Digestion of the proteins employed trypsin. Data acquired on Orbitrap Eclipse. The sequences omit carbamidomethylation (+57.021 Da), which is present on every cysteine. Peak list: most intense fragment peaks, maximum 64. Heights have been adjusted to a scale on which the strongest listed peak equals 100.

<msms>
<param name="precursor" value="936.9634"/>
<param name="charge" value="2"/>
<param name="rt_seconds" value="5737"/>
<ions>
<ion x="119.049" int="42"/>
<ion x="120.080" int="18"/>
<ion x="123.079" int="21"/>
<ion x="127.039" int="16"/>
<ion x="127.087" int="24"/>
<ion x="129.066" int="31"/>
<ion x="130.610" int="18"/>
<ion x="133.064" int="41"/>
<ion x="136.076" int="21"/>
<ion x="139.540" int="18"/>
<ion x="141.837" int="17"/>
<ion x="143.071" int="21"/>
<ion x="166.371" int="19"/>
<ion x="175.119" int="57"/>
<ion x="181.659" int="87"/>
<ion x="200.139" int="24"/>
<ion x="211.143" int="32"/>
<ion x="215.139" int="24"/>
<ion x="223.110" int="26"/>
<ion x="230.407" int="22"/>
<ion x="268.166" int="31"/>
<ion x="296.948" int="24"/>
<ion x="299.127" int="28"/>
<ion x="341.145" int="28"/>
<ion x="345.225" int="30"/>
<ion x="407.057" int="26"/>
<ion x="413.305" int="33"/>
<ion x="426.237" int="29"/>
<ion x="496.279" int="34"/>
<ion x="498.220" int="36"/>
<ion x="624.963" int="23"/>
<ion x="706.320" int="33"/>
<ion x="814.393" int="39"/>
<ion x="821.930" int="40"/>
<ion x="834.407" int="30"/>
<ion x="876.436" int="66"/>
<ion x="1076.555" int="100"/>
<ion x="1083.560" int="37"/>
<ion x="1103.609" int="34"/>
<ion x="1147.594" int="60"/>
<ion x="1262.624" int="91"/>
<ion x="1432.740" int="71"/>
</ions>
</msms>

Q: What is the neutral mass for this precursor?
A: Mass (neutral) 1871.912 Da, computed as (m/z − 1.00728) × 2.

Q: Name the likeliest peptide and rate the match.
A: DDPLGLDASLSSDEIAVR, almost certain

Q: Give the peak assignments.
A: 175.119: y1, 268.166: PLG internal, 345.225: y3, 496.279: PLGLD internal, 498.220: b5, 821.930: y16++, 876.436: y8, 1076.555: y10, 1147.594: y11, 1262.624: y12, 1432.740: y14

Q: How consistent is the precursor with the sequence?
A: The theoretical m/z is 936.9629, which gives an error of +0.5 ppm.

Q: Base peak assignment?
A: That's y10 at m/z 1076.555, in other words the last 10 residues (SLSSDEIAVR), charge 1+.

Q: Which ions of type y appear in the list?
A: y1, y3, y8, y10, y11, y12, y14 and y16.

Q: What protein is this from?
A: Acyl-CoA dehydrogenase FadE7 (fadE7, P95208), residues 12 to 29.